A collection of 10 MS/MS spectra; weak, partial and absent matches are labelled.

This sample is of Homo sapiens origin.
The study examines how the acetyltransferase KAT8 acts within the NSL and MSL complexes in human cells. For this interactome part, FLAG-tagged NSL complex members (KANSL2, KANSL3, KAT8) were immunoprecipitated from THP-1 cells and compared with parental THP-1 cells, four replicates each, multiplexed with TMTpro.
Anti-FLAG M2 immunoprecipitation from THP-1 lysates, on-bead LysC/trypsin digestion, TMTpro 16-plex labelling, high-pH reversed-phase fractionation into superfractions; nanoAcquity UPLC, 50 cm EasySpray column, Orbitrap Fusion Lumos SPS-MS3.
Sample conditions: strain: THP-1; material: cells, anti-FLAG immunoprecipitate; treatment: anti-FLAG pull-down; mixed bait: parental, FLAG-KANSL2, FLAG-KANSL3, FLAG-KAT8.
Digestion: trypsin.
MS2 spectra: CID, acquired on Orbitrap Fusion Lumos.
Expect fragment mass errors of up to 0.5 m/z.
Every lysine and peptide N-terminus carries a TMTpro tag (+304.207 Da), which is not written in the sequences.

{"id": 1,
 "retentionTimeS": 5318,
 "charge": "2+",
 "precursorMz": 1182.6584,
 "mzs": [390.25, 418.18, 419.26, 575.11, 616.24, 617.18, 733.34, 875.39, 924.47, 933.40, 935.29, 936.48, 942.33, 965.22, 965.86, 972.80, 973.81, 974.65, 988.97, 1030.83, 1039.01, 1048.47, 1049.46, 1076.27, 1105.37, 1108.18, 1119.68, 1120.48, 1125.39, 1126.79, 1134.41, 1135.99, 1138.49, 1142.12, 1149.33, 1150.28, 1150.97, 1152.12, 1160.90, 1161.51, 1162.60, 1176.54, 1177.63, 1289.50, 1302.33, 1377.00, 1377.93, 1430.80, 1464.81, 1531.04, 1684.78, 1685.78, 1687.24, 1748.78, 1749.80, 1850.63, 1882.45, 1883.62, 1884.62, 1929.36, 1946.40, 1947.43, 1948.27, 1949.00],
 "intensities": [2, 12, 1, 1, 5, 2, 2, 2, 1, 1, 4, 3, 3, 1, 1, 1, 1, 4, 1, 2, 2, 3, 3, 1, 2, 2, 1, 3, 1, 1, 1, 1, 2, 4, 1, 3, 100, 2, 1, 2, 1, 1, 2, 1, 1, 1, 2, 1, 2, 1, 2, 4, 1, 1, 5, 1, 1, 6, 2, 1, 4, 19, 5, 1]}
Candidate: LPTPM[Oxidation]QSLGAITTGTSTIVR (very strong, 99%)
Formula: C96[13C]7H179N25[15N]2O33S
Explained intensity: 13%
Organism: Homo sapiens
Precursor neutral mass: 2363.302 Da
Identified fragments: 733.34 [y7]; 935.29 [y9]; 1048.47 [y10]; 875.39 [y17 2+]; 418.18 [b1]; 616.24 [b3]; 419.26 [b1 M+1]; 617.18 [b3 M+1]; 936.48 [y9 M+1]

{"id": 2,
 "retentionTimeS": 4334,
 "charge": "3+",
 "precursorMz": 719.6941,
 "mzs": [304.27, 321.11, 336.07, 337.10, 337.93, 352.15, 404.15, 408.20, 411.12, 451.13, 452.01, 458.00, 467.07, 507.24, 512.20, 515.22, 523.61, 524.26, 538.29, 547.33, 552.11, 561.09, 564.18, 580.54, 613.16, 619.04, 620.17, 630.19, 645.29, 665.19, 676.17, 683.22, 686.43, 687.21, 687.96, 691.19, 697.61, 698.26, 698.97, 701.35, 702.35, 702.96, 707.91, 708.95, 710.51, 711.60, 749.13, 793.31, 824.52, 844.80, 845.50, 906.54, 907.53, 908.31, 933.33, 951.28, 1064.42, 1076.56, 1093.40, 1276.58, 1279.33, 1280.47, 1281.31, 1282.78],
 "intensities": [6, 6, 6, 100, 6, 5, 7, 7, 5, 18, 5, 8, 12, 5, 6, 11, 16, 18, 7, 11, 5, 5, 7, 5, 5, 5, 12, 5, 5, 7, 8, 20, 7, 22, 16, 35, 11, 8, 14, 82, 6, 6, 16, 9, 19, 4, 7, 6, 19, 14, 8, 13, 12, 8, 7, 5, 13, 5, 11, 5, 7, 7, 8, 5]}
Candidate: LEESSTIGQDQTLM[Oxidation]ER (strong, 90%)
Formula: C82[13C]7H150N22[15N]2O35S
Explained intensity: 19%
Organism: Homo sapiens
Precursor neutral mass: 2156.060 Da
Identified fragments: 304.27 [y2]; 451.13 [y3]; 564.18 [y4]; 665.19 [y5]; 793.31 [y6]; 1093.40 [y9]; 697.61 [y12 2+]; 676.17 [b3]; 951.28 [b6]; 1064.42 [b7]; 683.22 [b10 2+]; 933.33 [b6-H2O]; 844.80 [b13-H2O 2+]; 547.33 [b2 or y9 2+]; 452.01 [y3 M+1]

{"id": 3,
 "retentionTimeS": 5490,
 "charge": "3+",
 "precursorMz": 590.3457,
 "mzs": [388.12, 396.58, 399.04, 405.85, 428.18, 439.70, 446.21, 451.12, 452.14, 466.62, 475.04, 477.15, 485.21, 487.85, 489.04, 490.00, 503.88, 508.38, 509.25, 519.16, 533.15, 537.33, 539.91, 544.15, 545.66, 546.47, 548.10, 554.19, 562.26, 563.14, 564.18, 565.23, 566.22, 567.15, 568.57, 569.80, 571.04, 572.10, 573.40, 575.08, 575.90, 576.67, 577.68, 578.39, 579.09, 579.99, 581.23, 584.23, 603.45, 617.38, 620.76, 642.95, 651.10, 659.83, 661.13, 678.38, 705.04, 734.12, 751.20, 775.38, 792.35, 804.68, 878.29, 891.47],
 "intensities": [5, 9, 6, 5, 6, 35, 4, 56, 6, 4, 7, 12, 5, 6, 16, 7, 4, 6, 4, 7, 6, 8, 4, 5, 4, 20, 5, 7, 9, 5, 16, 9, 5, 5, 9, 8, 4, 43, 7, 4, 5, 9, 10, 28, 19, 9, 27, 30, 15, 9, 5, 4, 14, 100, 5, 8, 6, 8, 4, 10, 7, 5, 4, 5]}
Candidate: QLANM[Oxidation]VNNLK (very strong, 99%)
Formula: C64[13C]14H135N17[15N]4O22S
Explained intensity: 45%
Organism: Homo sapiens
Precursor neutral mass: 1768.015 Da
Identified fragments: 451.12 [y1]; 564.18 [y2]; 678.38 [y3]; 792.35 [y4]; 891.47 [y5]; 576.67 [y7 2+]; 617.38 [b3]; 878.29 [b5]; 439.70 [b5 2+]; 603.45 [b8 2+]; 659.83 [b9 2+]; 775.38 [y4-NH3]; 546.47 [b7 2+ or b2]; 584.23 [precursor-H2O 3+]; 452.14 [y1 M+1]

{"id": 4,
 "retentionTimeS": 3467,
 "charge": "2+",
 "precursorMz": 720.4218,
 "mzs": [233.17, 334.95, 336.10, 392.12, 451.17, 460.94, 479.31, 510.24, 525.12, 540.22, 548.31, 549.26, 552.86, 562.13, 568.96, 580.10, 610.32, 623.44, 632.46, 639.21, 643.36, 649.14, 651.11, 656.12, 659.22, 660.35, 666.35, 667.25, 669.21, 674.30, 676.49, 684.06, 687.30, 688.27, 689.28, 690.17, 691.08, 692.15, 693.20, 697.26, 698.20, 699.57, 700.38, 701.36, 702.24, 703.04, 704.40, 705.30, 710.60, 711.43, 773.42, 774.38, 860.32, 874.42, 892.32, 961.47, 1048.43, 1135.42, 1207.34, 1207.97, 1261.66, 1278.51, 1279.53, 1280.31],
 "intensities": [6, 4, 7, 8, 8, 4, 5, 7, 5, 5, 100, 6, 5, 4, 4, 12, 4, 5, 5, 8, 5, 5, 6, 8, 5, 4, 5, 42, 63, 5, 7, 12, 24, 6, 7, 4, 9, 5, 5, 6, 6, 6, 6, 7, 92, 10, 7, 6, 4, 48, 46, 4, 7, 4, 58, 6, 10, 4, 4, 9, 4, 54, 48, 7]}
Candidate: SSTSPQPK (very strong, 98%)
Formula: C50[13C]14H108N12[15N]4O20
Explained intensity: 42%
Organism: Homo sapiens
Precursor neutral mass: 1438.829 Da
Identified fragments: 548.31 [y2]; 676.49 [y3]; 773.42 [y4]; 860.32 [y5]; 1048.43 [y7]; 392.12 [b1]; 479.31 [b2]; 580.10 [b3]; 667.25 [b4]; 892.32 [b6]; 659.22 [y3-NH3]; 562.13 [b3-H2O]; 649.14 [b4-H2O]; 874.42 [b6-H2O]; 639.21 [a4]; 711.43 [precursor-H2O 2+]; 549.26 [y2 M+1]; 774.38 [y4 M+1]

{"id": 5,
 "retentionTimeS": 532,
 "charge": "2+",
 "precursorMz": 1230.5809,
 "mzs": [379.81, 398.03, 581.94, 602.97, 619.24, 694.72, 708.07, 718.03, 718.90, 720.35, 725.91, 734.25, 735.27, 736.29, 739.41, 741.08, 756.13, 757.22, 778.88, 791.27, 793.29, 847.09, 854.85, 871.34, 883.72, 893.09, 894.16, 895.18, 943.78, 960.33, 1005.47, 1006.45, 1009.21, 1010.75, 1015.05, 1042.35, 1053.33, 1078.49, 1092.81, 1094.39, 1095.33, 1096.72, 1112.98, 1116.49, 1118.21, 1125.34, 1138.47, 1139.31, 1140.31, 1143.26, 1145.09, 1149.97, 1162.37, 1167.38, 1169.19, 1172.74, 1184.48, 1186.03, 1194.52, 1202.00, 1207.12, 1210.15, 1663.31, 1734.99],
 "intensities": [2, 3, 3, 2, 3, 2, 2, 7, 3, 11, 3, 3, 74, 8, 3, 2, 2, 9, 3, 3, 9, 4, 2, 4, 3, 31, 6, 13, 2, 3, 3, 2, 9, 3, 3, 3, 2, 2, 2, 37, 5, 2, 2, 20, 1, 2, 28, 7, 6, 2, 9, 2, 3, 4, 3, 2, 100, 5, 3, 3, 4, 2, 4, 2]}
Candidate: no reliable match
Precursor neutral mass: 2459.147 Da

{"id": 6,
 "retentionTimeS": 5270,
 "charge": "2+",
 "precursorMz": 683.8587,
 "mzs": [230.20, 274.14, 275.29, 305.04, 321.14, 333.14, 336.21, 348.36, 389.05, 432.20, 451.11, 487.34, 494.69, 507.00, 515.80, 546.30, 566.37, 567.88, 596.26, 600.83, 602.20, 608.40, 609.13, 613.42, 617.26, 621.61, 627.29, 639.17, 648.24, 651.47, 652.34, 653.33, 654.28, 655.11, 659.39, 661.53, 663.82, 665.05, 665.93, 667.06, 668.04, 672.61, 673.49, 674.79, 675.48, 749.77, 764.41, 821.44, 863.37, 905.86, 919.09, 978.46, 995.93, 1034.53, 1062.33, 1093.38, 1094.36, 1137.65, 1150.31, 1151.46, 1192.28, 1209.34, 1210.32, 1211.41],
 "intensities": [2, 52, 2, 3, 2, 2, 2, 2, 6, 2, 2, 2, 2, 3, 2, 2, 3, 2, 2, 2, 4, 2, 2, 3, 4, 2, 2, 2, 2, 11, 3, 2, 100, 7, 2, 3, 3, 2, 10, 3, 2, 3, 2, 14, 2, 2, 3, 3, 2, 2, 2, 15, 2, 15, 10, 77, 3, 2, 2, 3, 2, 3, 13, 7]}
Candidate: unidentified
Precursor neutral mass: 1365.703 Da

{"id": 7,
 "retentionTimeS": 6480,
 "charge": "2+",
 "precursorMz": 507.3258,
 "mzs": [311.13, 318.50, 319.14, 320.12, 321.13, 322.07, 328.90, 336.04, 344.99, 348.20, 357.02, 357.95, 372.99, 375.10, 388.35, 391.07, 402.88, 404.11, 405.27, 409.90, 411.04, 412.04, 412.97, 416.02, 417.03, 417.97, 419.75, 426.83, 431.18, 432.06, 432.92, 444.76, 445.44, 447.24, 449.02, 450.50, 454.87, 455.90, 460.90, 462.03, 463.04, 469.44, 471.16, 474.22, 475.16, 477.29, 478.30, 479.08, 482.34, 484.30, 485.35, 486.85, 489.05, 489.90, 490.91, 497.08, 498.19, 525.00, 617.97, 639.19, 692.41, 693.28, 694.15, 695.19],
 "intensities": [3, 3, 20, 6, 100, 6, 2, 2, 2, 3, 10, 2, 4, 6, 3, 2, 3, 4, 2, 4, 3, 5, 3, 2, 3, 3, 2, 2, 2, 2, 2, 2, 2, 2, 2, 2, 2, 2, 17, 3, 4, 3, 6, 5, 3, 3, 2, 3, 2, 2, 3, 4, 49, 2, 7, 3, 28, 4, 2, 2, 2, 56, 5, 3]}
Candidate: unidentified
Precursor neutral mass: 1012.637 Da

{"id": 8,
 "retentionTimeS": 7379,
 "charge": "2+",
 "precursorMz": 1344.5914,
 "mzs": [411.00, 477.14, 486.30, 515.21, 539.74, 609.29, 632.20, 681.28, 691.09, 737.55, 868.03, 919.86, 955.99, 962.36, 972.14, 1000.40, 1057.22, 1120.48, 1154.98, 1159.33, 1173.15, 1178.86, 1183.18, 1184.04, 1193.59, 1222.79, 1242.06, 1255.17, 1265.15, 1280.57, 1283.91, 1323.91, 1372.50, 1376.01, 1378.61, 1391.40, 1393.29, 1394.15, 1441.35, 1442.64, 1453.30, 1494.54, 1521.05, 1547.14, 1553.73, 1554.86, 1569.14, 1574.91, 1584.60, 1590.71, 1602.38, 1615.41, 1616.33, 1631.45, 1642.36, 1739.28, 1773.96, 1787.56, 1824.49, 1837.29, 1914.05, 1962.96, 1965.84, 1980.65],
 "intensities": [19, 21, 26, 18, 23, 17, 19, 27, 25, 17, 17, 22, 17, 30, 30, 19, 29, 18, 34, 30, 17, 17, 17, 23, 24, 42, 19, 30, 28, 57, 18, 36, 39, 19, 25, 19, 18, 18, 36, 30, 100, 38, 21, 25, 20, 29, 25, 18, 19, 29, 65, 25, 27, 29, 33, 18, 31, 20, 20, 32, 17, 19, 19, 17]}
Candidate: no reliable match
Precursor neutral mass: 2687.168 Da

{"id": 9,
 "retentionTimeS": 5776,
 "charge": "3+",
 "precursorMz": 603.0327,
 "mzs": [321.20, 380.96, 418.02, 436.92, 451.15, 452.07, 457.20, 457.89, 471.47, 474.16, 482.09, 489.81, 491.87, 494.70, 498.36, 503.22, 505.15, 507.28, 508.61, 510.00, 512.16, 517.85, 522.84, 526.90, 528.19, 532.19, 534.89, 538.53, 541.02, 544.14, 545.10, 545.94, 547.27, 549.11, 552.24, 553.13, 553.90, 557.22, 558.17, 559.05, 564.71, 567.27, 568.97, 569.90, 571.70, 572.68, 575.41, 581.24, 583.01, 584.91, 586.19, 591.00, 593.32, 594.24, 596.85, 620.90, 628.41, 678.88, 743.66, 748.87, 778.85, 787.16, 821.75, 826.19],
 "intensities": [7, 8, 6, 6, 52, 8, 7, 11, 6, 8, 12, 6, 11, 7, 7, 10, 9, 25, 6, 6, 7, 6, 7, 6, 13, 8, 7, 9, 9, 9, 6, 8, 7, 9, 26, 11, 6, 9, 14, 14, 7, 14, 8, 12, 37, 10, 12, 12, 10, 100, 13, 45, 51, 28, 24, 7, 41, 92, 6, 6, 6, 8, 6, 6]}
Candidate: LNPGDIVELTK (very weak, 30%) or anything else (moderate, 70%)
Precursor neutral mass: 1806.076 Da
Identified fragments: 451.15 [y1]; 552.24 [y2]; 532.19 [b2]; 457.89 [b6 2+]; 507.28 [b7 2+]; 571.70 [b8 2+]; 628.41 [b9 2+]; 678.88 [b10 2+]; 452.07 [y1 M+1]; 553.13 [y2 M+1]

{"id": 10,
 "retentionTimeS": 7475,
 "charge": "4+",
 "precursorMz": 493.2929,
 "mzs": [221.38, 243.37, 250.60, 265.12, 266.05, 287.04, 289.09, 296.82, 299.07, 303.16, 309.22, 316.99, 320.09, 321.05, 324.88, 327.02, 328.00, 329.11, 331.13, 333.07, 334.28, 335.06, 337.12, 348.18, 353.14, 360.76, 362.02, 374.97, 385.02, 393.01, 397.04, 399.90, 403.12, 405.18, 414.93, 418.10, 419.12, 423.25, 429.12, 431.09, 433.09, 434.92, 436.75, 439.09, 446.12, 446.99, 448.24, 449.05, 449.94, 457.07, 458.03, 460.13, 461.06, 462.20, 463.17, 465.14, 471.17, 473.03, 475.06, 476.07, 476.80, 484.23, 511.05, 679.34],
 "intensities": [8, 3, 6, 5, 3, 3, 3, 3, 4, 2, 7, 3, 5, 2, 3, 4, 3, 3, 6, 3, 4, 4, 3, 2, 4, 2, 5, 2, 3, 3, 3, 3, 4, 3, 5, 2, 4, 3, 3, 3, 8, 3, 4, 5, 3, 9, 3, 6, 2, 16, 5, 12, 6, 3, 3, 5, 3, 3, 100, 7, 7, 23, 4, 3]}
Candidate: no peptide assigned
Precursor neutral mass: 1969.142 Da